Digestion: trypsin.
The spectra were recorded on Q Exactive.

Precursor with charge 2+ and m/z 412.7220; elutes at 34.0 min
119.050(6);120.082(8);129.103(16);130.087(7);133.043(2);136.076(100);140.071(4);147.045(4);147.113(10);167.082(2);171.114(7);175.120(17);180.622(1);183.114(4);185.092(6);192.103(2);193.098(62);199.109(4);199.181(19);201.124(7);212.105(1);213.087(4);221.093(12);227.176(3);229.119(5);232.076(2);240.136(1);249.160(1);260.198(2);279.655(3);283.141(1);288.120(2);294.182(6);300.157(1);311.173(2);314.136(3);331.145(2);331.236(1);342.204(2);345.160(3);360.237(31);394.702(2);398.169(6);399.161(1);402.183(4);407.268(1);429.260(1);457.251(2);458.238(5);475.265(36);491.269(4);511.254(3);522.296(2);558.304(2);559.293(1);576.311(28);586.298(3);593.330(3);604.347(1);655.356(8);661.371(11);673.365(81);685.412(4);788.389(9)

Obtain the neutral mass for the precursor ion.
Subtract 1.00728 from the m/z and multiply the result by 2: 823.429 Da.

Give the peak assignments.
147.113 -> y(1); 260.198 -> y(2); 331.236 -> y(3); 491.269 -> y(4); 604.347 -> y(5); 661.371 -> y(6); 221.093 -> b(2); 129.103 -> y(1)-H2O; 130.087 -> y(1)-NH3; 193.098 -> a(2); 331.145 -> internal-GIC(cam); 345.160 -> internal-IC(cam)A; 402.183 -> internal-GIC(cam)A; 133.043 -> immonium C(cam); 136.076 -> immonium Y

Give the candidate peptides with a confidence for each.
YGIC(cam)AIK - near certain

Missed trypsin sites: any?
No.

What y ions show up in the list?
y1, y2, y3, y4, y5 and y6.

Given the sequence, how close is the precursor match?
Referenced to the computed m/z of 412.7204, the error is +3.9 ppm.

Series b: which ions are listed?
b2.